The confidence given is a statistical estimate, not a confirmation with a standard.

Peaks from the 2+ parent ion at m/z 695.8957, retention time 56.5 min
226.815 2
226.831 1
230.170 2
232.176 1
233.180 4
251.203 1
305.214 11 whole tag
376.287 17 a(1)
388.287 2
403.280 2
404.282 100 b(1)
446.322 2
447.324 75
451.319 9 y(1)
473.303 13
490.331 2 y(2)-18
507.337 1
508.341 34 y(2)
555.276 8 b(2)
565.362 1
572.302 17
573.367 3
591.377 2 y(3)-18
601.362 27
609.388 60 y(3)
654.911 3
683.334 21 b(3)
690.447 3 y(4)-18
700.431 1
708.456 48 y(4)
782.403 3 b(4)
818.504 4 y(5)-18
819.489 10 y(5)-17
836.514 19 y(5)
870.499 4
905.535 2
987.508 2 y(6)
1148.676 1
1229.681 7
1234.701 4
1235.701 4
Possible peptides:
  [TMTpro]-VC[Trioxidation]QVTGK[TMTpro] (90%)
Elemental formula: C46[13C]14H105N11[15N]4O19S
Cleavages seen: 6 of 6
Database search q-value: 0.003
Order not fixed by the main ion series: none

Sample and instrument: The enzyme used for digestion was trypsin. The mass spectrometer used for acquisition was Orbitrap Fusion Lumos.